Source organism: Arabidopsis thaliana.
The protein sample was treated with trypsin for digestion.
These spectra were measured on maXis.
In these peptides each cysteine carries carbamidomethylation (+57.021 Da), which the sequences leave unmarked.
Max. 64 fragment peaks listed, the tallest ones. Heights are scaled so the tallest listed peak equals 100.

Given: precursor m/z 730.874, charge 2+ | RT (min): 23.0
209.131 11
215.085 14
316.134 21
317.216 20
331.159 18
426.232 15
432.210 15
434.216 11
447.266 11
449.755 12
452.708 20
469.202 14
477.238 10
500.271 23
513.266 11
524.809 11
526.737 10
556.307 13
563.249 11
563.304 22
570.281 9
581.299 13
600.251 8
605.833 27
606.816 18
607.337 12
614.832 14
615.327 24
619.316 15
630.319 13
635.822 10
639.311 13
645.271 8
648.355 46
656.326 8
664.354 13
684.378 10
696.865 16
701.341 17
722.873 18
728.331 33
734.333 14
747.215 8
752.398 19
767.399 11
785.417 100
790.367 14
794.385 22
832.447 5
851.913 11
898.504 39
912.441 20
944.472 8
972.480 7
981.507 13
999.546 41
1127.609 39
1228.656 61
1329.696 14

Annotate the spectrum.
[(317.216, "y3+ +GLK"), (648.355, "y6+ +TTE"), (785.417, "y7+ +H"), (898.504, "y8+ +I"), (449.755, "y8++"), (999.546, "y9+ +T"), (500.271, "y9++"), (1127.609, "y11+ +GA"), (1228.656, "y12+ +T"), (614.832, "y12++"), (1329.696, "y13+ +T"), (563.249, "b6+"), (767.399, "y7-H2O+"), (605.833, "y12-H2O++"), (215.085, "b2-H2O+"), (316.134, "b3-H2O+"), (331.159, "int. TTGA"), (469.202, "int. HTTE")]

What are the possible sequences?
MTTGATIHTTEGLK - almost certain

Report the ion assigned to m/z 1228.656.
The identity of the m/z 1228.656 peak is y12+: the last 12 residues (TGATIHTTEGLK), charge 1+.